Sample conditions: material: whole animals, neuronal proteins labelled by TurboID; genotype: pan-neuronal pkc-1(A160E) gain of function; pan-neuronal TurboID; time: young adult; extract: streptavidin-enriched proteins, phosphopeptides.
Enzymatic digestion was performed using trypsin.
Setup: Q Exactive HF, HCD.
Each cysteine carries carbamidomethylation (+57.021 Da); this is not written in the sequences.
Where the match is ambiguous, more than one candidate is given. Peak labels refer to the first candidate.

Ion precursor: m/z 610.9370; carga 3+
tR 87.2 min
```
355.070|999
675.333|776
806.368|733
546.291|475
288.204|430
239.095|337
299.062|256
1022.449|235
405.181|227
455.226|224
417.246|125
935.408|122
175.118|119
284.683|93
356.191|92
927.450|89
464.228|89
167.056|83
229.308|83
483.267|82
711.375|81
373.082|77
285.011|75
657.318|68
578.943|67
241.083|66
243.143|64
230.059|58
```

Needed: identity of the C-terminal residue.
Arginine, written R.

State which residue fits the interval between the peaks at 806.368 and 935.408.
Observed difference: 129.040. Matching residue: glutamate (E). Residue mass: 129.043.

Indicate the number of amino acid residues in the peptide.
The peptide has 14 residues.

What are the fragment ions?
y1 175.118, y2 288.204, y3 417.246, y4 546.291, y5 675.333, y6 806.368, y7 935.408, y8 1022.449, b6^2 405.181, y5-H2O 657.318, b4-H3PO4 483.267, b6-H3PO4 711.375, b6-H3PO4^2 356.191, b8-H3PO4 927.450, b8-H3PO4^2 464.228

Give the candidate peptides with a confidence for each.
RKES(ph)LDSEMEEEIR - 99%

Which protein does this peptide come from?
Serine/threonine-protein kinase cst-1 (cst-1, Q9NB31), residues 460 to 473.

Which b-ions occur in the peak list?
b6.

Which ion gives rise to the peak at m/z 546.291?
mz=546.291; ion=y4; description=the last 4 residues (EEIR), charge 1+

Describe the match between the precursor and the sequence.
The calculated m/z is 610.9362, so the error is +1.4 ppm.